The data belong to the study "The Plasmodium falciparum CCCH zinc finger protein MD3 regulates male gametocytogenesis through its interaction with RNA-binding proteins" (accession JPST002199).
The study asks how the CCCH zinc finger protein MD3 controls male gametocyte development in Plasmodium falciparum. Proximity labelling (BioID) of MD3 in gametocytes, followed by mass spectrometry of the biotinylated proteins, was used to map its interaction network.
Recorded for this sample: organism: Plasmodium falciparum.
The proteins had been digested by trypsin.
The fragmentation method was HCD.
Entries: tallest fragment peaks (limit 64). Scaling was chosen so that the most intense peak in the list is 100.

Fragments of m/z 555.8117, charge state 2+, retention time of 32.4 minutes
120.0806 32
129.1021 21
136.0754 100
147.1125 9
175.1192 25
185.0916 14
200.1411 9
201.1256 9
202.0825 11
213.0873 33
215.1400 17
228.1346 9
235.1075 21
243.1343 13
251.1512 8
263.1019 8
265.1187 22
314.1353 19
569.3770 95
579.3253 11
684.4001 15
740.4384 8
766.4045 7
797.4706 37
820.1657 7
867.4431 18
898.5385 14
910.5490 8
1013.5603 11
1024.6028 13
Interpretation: PDTLDPALLR
Confidence: 0.50
Could also be: PDTLDPALIR - 0.50
Precursor neutral mass: 1109.609 Da
Fragment ions for the first candidate:
* 175.12 = y(1)
* 185.09 = a(2)
* 213.09 = b(2)
* 314.14 = b(3)
* 569.38 = y(5)
* 684.40 = y(6)
* 898.54 = y(8)
* 1013.56 = y(9)